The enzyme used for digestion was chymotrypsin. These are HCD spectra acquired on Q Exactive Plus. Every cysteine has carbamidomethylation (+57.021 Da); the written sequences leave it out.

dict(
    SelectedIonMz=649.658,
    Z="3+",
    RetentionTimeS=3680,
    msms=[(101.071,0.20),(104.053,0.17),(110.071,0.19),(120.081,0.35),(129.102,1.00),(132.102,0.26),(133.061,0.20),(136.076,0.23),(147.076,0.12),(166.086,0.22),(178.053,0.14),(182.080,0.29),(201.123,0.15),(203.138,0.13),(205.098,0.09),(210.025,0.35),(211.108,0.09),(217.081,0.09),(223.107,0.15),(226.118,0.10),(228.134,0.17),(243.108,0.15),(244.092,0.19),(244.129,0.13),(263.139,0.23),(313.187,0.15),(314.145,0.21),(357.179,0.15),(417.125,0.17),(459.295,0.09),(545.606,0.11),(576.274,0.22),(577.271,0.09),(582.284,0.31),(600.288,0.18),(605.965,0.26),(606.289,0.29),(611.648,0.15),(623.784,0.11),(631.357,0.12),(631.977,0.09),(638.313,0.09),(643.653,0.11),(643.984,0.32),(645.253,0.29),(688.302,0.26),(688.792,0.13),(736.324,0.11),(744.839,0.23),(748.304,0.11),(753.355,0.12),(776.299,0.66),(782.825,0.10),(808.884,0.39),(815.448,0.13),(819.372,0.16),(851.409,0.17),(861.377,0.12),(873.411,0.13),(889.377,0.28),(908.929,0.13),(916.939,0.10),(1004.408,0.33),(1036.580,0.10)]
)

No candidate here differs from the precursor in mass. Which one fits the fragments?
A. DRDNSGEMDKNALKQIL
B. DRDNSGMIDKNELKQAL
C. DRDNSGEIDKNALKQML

It is B, DRDNSGMIDKNELKQAL.

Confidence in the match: 0.99
Peaks accounted for: 132.102 -> y1, 203.138 -> y2, 459.295 -> y4, 815.448 -> y7, 645.253 -> b6, 776.299 -> b7, 889.377 -> b8, 1004.408 -> b9, 623.784 -> b11^2, 688.302 -> b12^2, 744.839 -> b13^2, 808.884 -> b14^2, 313.187 -> y3-H2O, 736.324 -> b13-NH3^2, 748.304 -> a7, 643.653 -> p-H2O^3, 643.984 -> p-NH3^3, 357.179 -> internal-NEL, 101.071 -> Imm-Q, 104.053 -> Imm-M